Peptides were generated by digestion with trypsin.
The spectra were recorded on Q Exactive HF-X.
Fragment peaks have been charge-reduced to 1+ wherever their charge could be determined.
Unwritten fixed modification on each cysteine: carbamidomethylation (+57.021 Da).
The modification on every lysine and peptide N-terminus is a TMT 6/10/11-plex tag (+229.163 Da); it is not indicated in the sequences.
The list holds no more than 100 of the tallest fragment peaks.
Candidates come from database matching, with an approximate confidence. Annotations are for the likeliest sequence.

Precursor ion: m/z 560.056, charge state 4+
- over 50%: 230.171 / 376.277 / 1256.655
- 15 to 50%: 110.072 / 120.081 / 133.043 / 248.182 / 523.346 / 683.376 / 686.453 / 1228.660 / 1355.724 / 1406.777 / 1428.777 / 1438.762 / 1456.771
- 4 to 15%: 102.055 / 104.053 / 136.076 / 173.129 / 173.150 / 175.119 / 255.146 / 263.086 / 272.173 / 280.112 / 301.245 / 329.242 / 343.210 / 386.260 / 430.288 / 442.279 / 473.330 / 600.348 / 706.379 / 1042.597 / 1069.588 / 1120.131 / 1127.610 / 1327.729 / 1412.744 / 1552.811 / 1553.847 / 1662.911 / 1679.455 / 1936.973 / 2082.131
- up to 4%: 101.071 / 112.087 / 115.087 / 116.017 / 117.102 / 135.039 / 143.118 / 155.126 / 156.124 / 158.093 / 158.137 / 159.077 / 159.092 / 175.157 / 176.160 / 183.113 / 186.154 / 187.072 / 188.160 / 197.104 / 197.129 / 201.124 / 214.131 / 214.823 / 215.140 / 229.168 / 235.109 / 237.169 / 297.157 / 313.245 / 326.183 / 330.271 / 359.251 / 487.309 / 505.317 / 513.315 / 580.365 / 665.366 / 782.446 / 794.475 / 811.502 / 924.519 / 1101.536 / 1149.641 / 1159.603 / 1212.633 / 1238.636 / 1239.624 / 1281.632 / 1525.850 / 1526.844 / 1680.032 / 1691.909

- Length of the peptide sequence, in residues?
  15 residues in total.

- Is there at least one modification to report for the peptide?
  Modifications to report: none.

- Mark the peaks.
  376.28: y1 | 523.35: y2 | 683.38: y3 | 782.45: y4 | 329.24: b1 | 430.29: b2 | 811.50: b5 | 1069.59: b7 | 359.25: y1-NH3 | 665.37: y3-H2O | 794.48: b5-NH3 | 1238.64: b9-NH3 | 301.25: a1 | 101.07: immonium Q | 102.06: immonium E | 112.09: immonium R-NH3 | 120.08: immonium F | 133.04: immonium C(cam) | 230.17: intact tag

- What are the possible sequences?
  VTPQREEGEVTVCFK
Match confidence: 0.99